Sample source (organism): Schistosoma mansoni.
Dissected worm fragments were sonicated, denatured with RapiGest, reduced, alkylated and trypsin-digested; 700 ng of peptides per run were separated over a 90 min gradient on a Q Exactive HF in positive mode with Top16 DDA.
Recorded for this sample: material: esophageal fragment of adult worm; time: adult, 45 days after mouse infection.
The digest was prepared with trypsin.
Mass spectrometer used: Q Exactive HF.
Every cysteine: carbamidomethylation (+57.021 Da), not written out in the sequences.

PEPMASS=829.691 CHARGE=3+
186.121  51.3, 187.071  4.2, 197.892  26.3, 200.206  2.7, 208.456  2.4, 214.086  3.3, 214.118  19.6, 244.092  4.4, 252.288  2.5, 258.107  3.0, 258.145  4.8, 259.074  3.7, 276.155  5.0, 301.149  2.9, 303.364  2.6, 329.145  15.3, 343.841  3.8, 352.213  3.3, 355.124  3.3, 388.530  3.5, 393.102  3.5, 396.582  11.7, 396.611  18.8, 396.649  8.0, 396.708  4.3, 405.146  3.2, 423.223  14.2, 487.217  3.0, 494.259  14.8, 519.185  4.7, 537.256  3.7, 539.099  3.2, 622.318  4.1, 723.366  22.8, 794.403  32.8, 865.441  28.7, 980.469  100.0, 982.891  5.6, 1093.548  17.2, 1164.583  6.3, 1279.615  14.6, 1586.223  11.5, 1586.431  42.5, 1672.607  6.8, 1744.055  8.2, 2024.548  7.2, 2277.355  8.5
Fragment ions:
186.121: a2
187.071: int DA
214.118: b2
244.092: int QD
258.107: int DAA
258.145: y2-H2O
276.155: y2
301.149: a3
329.145: b3
405.146: int EM[Oxidation]Q
423.223: y3
494.259: y4
519.185: int M[Oxidation]QQD
622.318: y5
723.366: y6
794.403: y7
865.441: y8
980.469: y9
1093.548: y10
1164.583: y11
1279.615: y12
Peptide: NVDMSEEM[Oxidation]QQDAIDAATQAFEK
ID confidence: weak
Not ruled out: NVDM[Oxidation]SEEMQQDAIDAATQAFEK - weak
Too few site-determining ions to place the modification firmly.
Source protein: Dynein light chain (A0A5K4F7F9)